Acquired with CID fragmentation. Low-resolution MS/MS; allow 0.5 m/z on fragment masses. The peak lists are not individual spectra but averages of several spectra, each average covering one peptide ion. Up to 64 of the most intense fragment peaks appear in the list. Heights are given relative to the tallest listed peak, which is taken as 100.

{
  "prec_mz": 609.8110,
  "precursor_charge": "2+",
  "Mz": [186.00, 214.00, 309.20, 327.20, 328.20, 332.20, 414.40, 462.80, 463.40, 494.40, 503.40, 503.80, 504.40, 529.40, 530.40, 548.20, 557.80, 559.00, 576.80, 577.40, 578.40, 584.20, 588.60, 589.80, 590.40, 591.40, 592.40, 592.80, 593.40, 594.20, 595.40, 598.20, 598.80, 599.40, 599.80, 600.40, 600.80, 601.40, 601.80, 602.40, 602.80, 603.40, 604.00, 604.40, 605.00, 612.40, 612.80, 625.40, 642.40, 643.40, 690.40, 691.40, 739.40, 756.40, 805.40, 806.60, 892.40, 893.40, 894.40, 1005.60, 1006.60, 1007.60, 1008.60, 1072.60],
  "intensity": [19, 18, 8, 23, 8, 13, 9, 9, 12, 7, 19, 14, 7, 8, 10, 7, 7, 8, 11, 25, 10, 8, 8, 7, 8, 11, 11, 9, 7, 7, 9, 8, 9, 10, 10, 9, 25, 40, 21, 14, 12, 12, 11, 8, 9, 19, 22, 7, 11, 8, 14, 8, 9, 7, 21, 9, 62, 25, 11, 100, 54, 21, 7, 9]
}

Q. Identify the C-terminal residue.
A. That is lysine (K).

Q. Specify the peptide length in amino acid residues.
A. It has 11 residues.

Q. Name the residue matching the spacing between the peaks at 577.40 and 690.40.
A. Difference 113.00, in line with leucine or isoleucine (L/I) (residue mass 113.08).

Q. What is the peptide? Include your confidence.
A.
#1 NVLSDLNMGQK (confident, 99%)

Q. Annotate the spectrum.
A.
ion	m/z
y9	1005.60
y8	892.40
y9 iso1	1006.60
y5	577.40
precursor-H2O 2+	600.80
y8 iso1	893.40
b3	327.20
y7	805.40
y9 2+	503.40
b2	214.00
y6	690.40
y3	332.20
y4	463.40
b6	642.40
y5 iso1	578.40
b4	414.40
b10	1072.60
b7-NH3	739.40
y7 iso1	806.60
b3-H2O	309.20
y6 iso1	691.40
b5	529.40
b7	756.40
y9-H2O 2+	494.40
b6-NH3	625.40

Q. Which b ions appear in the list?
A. b2, b3, b4, b5, b6, b7 and b10.

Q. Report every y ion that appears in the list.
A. y3, y4, y5, y6, y7, y8 and y9.

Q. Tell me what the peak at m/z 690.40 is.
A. The m/z 690.40 peak is y6, meaning the last 6 residues (LNMGQK), charge 1+.

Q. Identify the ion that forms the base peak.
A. m/z 1005.60 = y9; the last 9 residues (LSDLNMGQK), charge 1+.